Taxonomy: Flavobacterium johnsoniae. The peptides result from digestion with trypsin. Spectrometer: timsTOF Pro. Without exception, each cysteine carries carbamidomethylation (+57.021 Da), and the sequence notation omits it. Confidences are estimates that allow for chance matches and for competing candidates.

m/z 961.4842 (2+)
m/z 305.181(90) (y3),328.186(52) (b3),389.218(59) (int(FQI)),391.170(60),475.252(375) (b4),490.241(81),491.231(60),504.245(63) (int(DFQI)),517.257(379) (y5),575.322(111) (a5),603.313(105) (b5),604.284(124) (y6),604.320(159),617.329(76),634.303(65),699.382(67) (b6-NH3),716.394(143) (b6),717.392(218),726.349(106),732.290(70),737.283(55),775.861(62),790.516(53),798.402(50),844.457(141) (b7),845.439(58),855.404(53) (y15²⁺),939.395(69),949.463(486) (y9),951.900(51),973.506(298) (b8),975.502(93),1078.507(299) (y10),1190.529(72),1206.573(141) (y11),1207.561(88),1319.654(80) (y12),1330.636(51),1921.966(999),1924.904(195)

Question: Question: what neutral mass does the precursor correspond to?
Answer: 1920.954 Da; that is (m/z − 1.00728) times 2.

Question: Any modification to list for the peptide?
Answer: The answer is no.

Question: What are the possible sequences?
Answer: LVDFQIQEPTFSPDGTK - confident, 99%

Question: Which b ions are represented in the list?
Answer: b3, b4, b5, b6, b7 and b8.

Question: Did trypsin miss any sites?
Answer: No missed sites.

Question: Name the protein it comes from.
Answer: S9 family peptidase (BKM63_08090, A0A1J7BVX4), residues 134 to 150; it is shared, with other genes numbering 1.